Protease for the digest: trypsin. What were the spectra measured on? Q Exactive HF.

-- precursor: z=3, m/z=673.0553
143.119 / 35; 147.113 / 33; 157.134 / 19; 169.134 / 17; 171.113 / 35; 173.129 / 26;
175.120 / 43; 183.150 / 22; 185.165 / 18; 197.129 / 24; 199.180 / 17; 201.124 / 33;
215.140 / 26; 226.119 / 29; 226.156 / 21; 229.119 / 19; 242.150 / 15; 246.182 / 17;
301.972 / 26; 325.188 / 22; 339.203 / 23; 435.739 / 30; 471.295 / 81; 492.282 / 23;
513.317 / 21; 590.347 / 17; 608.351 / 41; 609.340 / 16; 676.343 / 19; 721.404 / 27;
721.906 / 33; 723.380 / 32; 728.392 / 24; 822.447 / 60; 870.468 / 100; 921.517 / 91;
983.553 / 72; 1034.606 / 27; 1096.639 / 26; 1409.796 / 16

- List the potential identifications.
  RKLDELDLIVVDHPQVK - 99%

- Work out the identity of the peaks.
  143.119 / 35 [?]; 147.113 / 33 [y1+]; 157.134 / 19 [?]; 169.134 / 17 [?]; 171.113 / 35 [?]; 173.129 / 26 [?];
175.120 / 43 [?]; 183.150 / 22 [?]; 185.165 / 18 [?]; 197.129 / 24 [?]; 199.180 / 17 [?]; 201.124 / 33 [internal LD-CO];
215.140 / 26 [?]; 226.119 / 29 [internal PQ]; 226.156 / 21 [?]; 229.119 / 19 [internal LD]; 242.150 / 15 [?]; 246.182 / 17 [y2+];
301.972 / 26 [?]; 325.188 / 22 [internal PQV]; 339.203 / 23 [?]; 435.739 / 30 [b7++]; 471.295 / 81 [y4+]; 492.282 / 23 [b8++];
513.317 / 21 [b4+]; 590.347 / 17 [?]; 608.351 / 41 [y5+]; 609.340 / 16 [?]; 676.343 / 19 [?]; 721.404 / 27 [?];
721.906 / 33 [?]; 723.380 / 32 [y6+]; 728.392 / 24 [?]; 822.447 / 60 [y7+]; 870.468 / 100 [b7+]; 921.517 / 91 [y8+];
983.553 / 72 [b8+]; 1034.606 / 27 [y9+]; 1096.639 / 26 [b9+]; 1409.796 / 16 [b12+]

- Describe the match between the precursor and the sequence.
  The calculated m/z comes out at 673.0529, for an error of +3.6 ppm.

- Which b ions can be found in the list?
  b4, b7, b8, b9 and b12.

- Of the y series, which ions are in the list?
  y1, y2, y4, y5, y6, y7, y8 and y9.

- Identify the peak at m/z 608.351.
  m/z 608.351 is assigned as y5+, that is, the last 5 residues (HPQVK), charge 1+.